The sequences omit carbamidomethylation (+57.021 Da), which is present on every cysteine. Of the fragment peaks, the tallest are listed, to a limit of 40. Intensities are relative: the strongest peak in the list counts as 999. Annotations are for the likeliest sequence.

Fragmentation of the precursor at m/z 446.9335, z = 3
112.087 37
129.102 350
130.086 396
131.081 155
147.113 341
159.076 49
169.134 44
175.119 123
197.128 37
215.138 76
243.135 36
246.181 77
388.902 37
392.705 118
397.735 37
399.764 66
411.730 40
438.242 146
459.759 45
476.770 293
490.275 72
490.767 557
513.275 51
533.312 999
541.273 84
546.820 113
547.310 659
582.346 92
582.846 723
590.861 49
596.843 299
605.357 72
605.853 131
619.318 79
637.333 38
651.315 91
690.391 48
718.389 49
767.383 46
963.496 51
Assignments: 147.113 (y1 +K), 246.181 (y2 +V), 399.764 (y7++), 590.861 (y10++ +PRE), 159.076 (b2 +SA), 541.273 (b5 +PRE), 392.705 (b7++ +SR), 490.767 (b9++ +PV), 547.310 (b10++ +I), 596.843 (b11++ +V), 129.102 (y1-H2O), 130.086 (y1-NH3), 582.346 (y10-NH3++), 767.383 (b7-NH3), 963.496 (b9-NH3), 131.081 (a2), 513.275 (a5), 169.134 (int. PV-CO), 197.128 (int. PV), 112.087 (R-NH3 immonium)
Likeliest peptide: SAPRESRPVIVK, 0.99
Mods: none; Formula: C58H103N19O17; Backbone bonds with an ion: 6 of 11; Precursor neutral mass: 1337.779 Da

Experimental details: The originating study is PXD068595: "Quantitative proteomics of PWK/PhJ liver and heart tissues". Taxon: Mus musculus. Sample details: strain: PWK/PhJ; material: heart. Digestion: trypsin. Acquisition details: instrument Orbitrap Exploris 480, fragmentation HCD.